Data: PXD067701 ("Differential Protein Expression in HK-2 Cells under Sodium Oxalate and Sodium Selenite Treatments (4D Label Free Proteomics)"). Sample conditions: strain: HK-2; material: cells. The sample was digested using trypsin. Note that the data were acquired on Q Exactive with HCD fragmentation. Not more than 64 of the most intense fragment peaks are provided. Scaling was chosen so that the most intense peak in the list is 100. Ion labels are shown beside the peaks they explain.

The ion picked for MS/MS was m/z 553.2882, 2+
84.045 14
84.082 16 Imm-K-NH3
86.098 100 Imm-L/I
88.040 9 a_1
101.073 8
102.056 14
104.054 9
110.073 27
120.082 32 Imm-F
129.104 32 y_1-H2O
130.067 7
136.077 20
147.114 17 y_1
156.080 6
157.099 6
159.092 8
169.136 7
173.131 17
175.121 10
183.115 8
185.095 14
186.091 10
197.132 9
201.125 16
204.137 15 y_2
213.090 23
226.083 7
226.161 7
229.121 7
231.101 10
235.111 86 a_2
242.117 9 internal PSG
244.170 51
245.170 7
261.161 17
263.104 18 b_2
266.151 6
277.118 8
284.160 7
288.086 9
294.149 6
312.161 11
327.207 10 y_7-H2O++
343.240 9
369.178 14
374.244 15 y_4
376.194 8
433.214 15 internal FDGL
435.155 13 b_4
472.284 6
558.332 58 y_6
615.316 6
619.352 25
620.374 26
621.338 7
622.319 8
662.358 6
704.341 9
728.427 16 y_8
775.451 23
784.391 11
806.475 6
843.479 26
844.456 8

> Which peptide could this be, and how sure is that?
* DFDGLPSGIGK	99%

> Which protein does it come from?
Protein flightless-1 homolog (FLII, Q13045), residues 305 to 315.